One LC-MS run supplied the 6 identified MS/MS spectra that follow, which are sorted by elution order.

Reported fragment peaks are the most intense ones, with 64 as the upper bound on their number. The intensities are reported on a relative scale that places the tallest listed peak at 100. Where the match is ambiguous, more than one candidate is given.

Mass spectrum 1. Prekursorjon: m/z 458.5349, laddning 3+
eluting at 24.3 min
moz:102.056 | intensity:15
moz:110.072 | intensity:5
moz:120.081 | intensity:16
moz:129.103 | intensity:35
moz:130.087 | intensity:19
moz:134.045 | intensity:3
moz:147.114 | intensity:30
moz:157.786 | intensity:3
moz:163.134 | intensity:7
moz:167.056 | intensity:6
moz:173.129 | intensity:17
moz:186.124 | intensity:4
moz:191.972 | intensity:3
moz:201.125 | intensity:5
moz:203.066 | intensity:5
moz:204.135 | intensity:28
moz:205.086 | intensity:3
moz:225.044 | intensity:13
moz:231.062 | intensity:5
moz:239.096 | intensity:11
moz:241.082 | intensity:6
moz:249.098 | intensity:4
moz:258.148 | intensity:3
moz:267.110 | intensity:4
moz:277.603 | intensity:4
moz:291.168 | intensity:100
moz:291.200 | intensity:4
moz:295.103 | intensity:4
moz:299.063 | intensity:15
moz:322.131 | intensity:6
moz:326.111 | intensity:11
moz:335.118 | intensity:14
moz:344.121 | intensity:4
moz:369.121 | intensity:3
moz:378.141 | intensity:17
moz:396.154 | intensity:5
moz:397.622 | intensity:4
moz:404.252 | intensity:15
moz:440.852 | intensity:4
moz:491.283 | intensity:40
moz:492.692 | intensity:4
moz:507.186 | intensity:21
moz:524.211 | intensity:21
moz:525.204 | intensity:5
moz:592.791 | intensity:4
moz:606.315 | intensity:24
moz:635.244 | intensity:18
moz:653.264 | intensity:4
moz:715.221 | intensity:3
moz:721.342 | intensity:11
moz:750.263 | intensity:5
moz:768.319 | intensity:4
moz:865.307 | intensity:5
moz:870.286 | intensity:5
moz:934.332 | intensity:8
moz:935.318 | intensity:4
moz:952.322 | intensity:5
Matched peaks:
ion	m/z
y1 +K	147.114
y2 +G	204.135
y3 +S	291.168
y4 +I	404.252
y5 +S	491.283
y6 +D	606.315
y7 +N[+0.9840]	721.342
b3 +EEH	396.154
b4 +E	525.204
b5 +Q	653.264
y1-H2O	129.103
y1-NH3	130.087
y2-H2O	186.124
b2-H2O	241.082
b3-H2O	378.141
b4-H2O	507.186
b5-H2O	635.244
b6-H2O	750.263
b7-H2O	865.307
b8-H2O	952.322
a1	102.056
internal SI-CO	173.129
internal SI	201.125
internal DS	203.066
internal N[+0.9840]D	231.062
internal EH-H2O	249.098
internal ISG	258.148
internal EH	267.110
internal EHEQ	524.211
imm. H	110.072
Best hit: EEHEQN[+0.9840]DSISGK [very high, 98%]
Monoisotopic mass: 1372.5743 Da

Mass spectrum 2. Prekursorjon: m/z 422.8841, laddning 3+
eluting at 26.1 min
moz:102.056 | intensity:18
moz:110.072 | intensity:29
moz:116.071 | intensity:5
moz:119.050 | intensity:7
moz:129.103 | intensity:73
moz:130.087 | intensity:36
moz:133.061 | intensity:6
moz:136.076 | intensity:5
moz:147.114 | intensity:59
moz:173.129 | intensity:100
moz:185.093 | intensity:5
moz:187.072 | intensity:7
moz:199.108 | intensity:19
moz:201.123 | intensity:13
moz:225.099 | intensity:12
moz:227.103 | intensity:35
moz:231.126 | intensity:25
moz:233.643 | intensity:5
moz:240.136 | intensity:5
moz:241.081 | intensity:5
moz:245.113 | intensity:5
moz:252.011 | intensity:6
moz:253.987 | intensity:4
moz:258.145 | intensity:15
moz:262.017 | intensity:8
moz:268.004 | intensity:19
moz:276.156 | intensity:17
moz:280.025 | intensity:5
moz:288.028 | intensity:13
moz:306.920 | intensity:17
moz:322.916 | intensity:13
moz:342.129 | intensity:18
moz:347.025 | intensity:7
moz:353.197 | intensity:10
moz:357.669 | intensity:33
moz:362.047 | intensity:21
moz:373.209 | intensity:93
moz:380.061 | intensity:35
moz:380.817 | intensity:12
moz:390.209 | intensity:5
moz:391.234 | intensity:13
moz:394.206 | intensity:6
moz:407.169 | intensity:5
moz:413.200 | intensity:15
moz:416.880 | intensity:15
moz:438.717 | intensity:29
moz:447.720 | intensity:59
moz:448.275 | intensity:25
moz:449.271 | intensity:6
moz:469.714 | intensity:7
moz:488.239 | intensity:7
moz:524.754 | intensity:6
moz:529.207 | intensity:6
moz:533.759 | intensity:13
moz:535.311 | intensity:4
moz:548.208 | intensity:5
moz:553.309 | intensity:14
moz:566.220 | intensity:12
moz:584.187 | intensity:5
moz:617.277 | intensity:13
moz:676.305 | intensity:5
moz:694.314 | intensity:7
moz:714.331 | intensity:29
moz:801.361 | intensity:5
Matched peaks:
ion	m/z
y1 +K	147.114
y2 +E	276.156
y3 +P	373.209
y4 +D	488.239
y5 +E	617.277
y6 +P	714.331
y6 2+	357.669
y7 +S	801.361
y8 2+ +H	469.714
y9 2+ +K	533.759
b2 +SL	201.123
b4 2+ +KH	233.643
b5 +S	553.309
b7 2+ +PE	390.209
b8 2+ +D	447.720
y1-H2O	129.103
y1-NH3	130.087
y2-H2O	258.145
y9-H2O 2+	524.754
b8-H2O 2+	438.717
a2	173.129
prec-H2O 3+	416.880
internal SP	185.093
internal PE-CO	199.108
internal HS	225.099
internal PE	227.103
internal PED	342.129
imm. E	102.056
imm. H	110.072
Best hit: SLKHSPEDPEK [very high, 99%]
Monoisotopic mass: 1265.6252 Da

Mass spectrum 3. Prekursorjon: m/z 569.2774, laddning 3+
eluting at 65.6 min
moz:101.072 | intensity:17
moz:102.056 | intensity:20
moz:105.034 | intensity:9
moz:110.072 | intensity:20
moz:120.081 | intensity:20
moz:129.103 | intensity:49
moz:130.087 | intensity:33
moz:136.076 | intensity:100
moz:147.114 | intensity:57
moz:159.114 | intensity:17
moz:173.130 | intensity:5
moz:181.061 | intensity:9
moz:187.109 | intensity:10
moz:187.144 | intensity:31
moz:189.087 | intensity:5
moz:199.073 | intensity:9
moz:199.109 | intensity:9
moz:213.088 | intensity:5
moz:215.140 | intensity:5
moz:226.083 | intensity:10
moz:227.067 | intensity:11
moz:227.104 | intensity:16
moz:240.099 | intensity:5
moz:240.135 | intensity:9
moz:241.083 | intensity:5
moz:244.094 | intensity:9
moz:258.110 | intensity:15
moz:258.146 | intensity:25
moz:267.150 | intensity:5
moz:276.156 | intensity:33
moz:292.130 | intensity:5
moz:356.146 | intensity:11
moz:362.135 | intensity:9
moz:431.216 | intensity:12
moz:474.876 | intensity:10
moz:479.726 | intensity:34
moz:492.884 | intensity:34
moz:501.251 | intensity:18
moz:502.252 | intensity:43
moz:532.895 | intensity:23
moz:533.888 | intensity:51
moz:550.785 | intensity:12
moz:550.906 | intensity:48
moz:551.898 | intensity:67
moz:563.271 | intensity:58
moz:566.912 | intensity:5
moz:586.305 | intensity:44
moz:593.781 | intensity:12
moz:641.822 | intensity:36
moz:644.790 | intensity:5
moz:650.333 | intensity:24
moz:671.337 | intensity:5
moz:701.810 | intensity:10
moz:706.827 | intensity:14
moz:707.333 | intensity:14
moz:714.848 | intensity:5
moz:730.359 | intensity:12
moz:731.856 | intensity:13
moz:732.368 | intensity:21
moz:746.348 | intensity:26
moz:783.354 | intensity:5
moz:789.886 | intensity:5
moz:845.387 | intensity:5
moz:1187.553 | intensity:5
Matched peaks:
ion	m/z
y1 +K	147.114
y2 +E	276.156
y4 +PE	502.252
y6 +EV	730.359
y7 +N[+0.9840]	845.387
y8 2+ +R	501.251
y9 2+ +V	550.785
y10 2+ +A	586.305
y11 2+ +Q	650.333
y12 2+ +Y	731.856
b2 +QD	244.094
b7 2+	431.216
y1-H2O	129.103
y1-NH3	130.087
y2-H2O	258.146
y11-NH3 2+	641.822
b2-H2O	226.083
b2-NH3	227.067
b8-H2O 2+	479.726
b10-H2O 2+	593.781
b12-H2O 2+	706.827
a1	101.072
prec-H2O 3+	563.271
internal PE-CO	199.109
internal PE	227.104
internal YQ	292.130
internal PEE	356.146
imm. E	102.056
imm. Y	136.076
b12-H2O 2+ 13C	707.333
Best hit: QDYQAVRN[+0.9840]EVPEEK [very high, 99%]
Monoisotopic mass: 1704.7955 Da

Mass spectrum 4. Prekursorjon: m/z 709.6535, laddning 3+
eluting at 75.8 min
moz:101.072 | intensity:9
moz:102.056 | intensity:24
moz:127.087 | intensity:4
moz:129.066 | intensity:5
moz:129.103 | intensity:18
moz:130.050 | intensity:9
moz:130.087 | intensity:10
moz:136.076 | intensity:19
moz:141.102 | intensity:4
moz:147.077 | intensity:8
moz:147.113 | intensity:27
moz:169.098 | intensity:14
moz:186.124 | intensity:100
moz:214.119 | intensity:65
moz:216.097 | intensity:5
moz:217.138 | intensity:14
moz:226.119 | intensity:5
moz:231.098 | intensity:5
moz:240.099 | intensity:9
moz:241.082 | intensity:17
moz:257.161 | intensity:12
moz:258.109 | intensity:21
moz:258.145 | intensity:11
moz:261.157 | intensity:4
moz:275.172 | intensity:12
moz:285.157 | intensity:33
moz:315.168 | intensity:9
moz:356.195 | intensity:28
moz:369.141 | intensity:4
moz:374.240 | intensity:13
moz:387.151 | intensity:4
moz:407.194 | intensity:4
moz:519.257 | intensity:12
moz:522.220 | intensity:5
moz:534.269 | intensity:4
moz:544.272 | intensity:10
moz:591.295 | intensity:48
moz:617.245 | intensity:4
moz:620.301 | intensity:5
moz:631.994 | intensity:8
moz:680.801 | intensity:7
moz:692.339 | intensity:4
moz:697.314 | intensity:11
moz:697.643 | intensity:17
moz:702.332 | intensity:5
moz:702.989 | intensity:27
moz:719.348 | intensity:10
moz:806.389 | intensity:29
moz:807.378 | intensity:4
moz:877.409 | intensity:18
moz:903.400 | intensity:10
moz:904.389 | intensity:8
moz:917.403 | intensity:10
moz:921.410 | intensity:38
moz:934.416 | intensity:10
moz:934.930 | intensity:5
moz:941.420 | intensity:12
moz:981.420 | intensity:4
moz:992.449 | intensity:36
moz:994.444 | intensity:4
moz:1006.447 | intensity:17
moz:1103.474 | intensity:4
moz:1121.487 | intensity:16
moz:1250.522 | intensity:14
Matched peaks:
ion	m/z
y1 +K	147.113
y2 +Q	275.172
y3 +V	374.240
y4 +C[+57.0215]	534.269
y5 +G	591.295
y6 +Q	719.348
y7 +S	806.389
y8 +D	921.410
y9 +A	992.449
y10 +E	1121.487
y11 +E	1250.522
b2 +NV	214.119
b3 +A	285.157
b4 +A	356.195
b5 +Y	519.257
b6 +T	620.301
b8 +EQ	877.409
b9 +E	1006.447
y1-H2O	129.103
y1-NH3	130.087
y2-NH3	258.145
y6-NH3	702.332
y8-H2O	903.400
y8-NH3	904.389
y10-H2O	1103.474
y12-H2O 2+	680.801
a2	186.124
a3	257.161
internal SQ	216.097
internal TE	231.098
internal EQ-H2O	240.099
internal EQ	258.109
internal EQE-H2O	369.141
internal EQE	387.151
internal AAYT	407.194
internal YTEQ	522.220
imm. Q	101.072
imm. E	102.056
imm. Y	136.076
Best hit: NVAAYTEQEEADSQGC[+57.0215]VQK [very high, 99%]
Monoisotopic mass: 2125.9222 Da

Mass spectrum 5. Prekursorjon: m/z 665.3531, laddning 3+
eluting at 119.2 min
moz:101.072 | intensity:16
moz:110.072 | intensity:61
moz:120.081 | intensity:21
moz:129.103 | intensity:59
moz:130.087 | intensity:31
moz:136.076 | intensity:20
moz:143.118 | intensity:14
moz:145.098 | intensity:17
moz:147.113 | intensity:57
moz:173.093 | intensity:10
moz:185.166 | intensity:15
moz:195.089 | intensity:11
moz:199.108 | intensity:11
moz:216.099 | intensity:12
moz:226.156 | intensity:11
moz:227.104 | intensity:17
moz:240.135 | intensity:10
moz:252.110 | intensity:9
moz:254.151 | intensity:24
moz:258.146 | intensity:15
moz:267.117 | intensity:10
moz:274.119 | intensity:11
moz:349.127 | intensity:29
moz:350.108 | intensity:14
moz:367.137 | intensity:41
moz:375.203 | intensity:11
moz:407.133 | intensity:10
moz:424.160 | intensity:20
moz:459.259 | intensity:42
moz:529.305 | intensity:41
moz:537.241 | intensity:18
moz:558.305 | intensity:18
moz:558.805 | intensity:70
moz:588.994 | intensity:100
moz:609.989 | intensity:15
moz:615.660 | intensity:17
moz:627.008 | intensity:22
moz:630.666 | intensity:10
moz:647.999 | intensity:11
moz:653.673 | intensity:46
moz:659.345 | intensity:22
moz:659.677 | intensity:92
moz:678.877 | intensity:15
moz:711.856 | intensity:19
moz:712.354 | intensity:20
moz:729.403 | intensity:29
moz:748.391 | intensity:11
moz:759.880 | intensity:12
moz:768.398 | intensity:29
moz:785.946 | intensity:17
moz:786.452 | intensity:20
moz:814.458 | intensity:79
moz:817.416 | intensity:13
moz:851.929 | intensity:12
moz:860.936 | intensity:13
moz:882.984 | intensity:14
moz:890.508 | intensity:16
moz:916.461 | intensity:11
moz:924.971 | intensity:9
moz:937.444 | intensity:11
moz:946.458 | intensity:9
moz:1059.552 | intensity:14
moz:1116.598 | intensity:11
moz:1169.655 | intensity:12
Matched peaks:
ion	m/z
y1 +K	147.113
y4 +PSQ	459.259
y9 2+	529.305
y12 2+ +ALD	678.877
y13 2+ +T	729.403
y14 2+ +L	785.946
y15 2+ +G	814.458
y16 2+ +H	882.984
y16 3+	588.994
y17 3+ +N	627.008
b3 +DNH	367.137
b4 +G	424.160
b5 +L	537.241
b9	937.444
b13 2+	711.856
b14 2+ +L	768.398
y1-H2O	129.103
y1-NH3	130.087
y2-NH3	258.146
y3-NH3 2+	173.093
b3-H2O	349.127
b3-NH3	350.108
b4-NH3	407.133
b14-NH3 2+	759.880
b16-NH3 2+	851.929
prec-H2O 3+	659.345
prec-NH3 3+	659.677
internal HG	195.089
internal SQ	216.099
internal NH	252.110
imm. Q	101.072
imm. H	110.072
b13 2+ 13C	712.354
y14 2+ 13C	786.452
Best hit: DNHGLTALDTVRELPSQK [very high, 99%]
Monoisotopic mass: 1993.0229 Da

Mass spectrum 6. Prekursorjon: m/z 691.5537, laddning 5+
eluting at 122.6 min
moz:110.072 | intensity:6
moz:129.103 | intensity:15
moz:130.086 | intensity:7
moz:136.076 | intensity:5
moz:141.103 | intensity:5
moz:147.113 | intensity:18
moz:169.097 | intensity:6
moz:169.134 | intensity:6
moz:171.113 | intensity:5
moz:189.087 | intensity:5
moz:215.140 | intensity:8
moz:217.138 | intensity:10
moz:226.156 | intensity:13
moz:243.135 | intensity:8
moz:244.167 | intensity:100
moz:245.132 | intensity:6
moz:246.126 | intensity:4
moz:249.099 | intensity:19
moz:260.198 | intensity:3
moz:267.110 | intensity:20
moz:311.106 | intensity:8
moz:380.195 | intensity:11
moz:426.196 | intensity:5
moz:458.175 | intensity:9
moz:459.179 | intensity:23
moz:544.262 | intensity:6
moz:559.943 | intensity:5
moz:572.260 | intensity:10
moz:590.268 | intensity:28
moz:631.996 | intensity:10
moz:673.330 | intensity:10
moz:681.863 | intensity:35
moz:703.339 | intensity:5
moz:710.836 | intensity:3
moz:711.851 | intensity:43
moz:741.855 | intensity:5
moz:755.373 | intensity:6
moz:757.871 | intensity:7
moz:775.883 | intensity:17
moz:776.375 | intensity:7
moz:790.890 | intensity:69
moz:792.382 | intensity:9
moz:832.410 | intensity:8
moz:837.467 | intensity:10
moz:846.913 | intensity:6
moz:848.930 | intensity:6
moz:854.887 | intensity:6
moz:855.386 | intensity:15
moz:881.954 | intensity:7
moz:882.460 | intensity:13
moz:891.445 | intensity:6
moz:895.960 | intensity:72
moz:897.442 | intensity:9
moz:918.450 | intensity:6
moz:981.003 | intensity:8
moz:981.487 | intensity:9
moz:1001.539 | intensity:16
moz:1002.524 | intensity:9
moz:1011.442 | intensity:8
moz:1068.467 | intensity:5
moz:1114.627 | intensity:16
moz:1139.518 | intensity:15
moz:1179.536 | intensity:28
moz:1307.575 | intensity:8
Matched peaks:
ion	m/z
y1 +K	147.113
y2 +P	244.167
y13 2+	711.851
y15 2+ +GA	775.883
b8	855.386
b15 2+	755.373
b16 2+ +A	790.890
b18 2+ +PL	895.960
b20 2+ +IG	981.003
y1-H2O	129.103
y1-NH3	130.086
y2-H2O	226.156
y13-NH3 2+	703.339
a2	169.134
internal PA-CO	141.103
internal PA	169.097
internal IG	171.113
imm. H	110.072
Best hit: VPAQESQDVSGSRPAAPLIGAPANSEDTHLVDPK [high, 90%]
Monoisotopic mass: 3452.7172 Da

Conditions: Sample: Homo sapiens. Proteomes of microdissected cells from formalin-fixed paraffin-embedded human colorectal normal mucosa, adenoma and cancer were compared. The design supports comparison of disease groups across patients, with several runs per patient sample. The sample: material: colorectal tissue, microdissected cells (FFPE); clinical group: adenoma. The proteins were cleaved with trypsin. The spectra were recorded with HCD fragmentation.